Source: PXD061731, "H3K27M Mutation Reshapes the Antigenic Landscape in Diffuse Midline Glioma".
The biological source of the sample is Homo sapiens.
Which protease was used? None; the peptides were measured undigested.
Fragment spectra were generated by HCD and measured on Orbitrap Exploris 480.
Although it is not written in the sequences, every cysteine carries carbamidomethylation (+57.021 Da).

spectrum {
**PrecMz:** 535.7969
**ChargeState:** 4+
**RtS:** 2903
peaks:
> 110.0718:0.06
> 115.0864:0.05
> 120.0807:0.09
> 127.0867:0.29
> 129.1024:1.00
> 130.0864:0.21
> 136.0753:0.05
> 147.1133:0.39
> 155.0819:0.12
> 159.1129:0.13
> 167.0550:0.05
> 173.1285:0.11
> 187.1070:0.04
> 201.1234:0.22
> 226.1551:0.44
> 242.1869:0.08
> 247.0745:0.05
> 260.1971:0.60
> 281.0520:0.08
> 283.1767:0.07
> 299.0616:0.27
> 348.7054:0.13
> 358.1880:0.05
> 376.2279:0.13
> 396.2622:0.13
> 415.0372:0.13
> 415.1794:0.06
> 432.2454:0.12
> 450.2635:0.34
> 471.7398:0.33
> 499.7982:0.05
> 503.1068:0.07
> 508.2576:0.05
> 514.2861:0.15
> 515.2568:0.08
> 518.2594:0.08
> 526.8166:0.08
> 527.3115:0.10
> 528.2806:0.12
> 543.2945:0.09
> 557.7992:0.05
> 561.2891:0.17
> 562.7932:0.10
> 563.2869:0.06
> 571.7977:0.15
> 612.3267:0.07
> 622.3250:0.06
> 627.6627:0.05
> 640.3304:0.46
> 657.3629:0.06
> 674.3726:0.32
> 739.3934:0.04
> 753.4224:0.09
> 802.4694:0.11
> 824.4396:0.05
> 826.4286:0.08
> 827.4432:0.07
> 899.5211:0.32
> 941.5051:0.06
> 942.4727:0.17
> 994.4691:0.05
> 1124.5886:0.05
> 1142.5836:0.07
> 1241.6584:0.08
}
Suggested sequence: GPKIKGDMDISVPKLEGDLK - 99%
Mods: none
Precursor mass error: -1.1 ppm
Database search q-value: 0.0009
From protein: Neuroblast differentiation-associated protein AHNAK (AHNAK, Q09666)
Protein positions: 4530-4549
Measured neutral mass: 2139.158 Da
Order not fixed by the main ion series: G1-P2, K5-D7, G17-D18
Annotated peaks: 147.11 [y1], 260.20 [y2], 432.25 [y4], 561.29 [y5], 674.37 [y6], 802.47 [y7], 899.52 [y8], 450.26 [y8^2], 499.80 [y9^2], 155.08 [b2], 283.18 [b3], 396.26 [b4], 348.71 [b7^2], 827.44 [b8], 942.47 [b9], 471.74 [b9^2], 528.28 [b10^2], 1142.58 [b11], 571.80 [b11^2], 1241.66 [b12], 627.66 [b18^3], 129.10 [y1-18], 130.09 [y1-17], 242.19 [y2-18], 562.79 [b11-18^2], 563.29 [b11-17^2], 612.33 [b12-18^2], 127.09 [a2], 159.11 [int. SV-28], 173.13 [int. IS-28], 187.11 [int. SV], 201.12 [int. IS], 226.16 [int. PK], 247.07 [int. DM], 415.18 [int. LEGD], 640.33 [int. PKLEGD]